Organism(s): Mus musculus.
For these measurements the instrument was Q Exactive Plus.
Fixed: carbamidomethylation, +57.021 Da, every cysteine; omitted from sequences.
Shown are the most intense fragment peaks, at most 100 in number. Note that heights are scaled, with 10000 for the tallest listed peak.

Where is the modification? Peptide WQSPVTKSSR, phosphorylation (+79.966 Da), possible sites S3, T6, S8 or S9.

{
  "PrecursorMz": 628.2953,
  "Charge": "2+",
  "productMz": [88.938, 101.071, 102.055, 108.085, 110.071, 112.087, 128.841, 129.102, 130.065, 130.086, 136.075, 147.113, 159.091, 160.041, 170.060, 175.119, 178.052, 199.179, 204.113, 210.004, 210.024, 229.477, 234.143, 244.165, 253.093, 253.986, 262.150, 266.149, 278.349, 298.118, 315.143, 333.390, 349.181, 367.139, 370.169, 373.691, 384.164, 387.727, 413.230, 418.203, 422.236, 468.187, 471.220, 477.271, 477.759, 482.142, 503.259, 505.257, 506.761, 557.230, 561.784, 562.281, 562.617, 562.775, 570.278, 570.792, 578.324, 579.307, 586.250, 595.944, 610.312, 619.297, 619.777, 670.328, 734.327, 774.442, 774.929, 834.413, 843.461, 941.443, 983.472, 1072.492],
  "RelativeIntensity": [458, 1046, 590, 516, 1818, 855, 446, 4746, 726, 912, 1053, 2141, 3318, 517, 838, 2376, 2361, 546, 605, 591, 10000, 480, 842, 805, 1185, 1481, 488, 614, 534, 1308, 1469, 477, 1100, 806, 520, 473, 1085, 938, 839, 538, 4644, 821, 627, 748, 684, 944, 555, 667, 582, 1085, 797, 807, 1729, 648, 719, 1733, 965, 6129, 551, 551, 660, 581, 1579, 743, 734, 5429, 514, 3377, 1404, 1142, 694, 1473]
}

The modification lies on S3, hence WQS[+79.9663]PVTKSSR. Ion(s) b(3) at 482.142, y(5) at 578.324 and y(7) at 774.442: match for S3, no match for T6. When tested against y(3) at 349.181, y(5) at 578.324 and y(7) at 774.442, the placement at S3 holds and the placement at S8 does not. The ions y(3) at 349.181, y(5) at 578.324 and y(7) at 774.442 fit S3 and not S9.

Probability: 0.99
Peak labels:
- immonium Q, 101.071
- immonium R-17, 112.087
- immonium W, 159.091
- y(1), 175.119
- y(2), 262.150
- b(2)-17, 298.118
- b(2), 315.143
- y(3), 349.181
- b(3)-98, 384.164
- y(7)^2, 387.727
- y(8)-98^2, 422.236
- y(8)^2, 471.220
- y(4), 477.271
- b(3), 482.142
- y(5), 578.324
- parent-98^2, 579.307
- parent-17^2, 619.777
- y(7), 774.442
- y(8)-98, 843.461
- y(8), 941.443